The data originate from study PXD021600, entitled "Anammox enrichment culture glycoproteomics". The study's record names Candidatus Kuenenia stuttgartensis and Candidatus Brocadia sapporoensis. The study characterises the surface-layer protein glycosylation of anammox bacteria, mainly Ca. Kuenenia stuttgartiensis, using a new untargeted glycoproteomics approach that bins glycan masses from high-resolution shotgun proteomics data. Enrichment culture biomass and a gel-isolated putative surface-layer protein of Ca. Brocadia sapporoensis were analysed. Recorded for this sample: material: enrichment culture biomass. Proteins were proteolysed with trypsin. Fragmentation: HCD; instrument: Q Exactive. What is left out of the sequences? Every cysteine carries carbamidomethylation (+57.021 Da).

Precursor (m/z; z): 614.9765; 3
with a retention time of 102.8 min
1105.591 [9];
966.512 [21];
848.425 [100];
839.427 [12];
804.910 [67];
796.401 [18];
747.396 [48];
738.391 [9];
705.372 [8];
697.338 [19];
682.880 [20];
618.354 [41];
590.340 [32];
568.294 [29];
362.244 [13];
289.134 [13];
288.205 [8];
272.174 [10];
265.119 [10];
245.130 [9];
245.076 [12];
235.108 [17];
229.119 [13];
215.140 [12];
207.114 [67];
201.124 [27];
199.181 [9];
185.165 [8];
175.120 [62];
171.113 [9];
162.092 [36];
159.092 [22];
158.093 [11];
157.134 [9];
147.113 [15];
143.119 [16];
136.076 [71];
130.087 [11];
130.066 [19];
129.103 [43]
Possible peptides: {"FSDEEIRGLVEYVMR": "99%"}
PTMs: none
Monoisotopic mass: 1841.8982 Da
Precursor error: +5.1 ppm
Matched intensity: 72%
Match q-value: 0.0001
Residues whose order the peaks leave open: I6-R7, G8-L9, Y12-M14
Interpreted peaks: 175.120: y1, 568.294: y4, 697.338: y5, 796.401: y6, 966.512: y8, 618.354: y10 2+, 682.880: y11 2+, 747.396: y12 2+, 804.910: y13 2+, 848.425: y14 2+, 235.108: b2, 158.093: y1-NH3, 289.134: y2-NH3, 1105.591: y9-NH3, 738.391: y12-H2O 2+, 839.427: y14-H2O 2+, 207.114: a2, 143.119: int GL-CO, 171.113: int GL, 201.124: int VE-CO, 229.119: int VE, 245.076: int DE, 136.076: Y immonium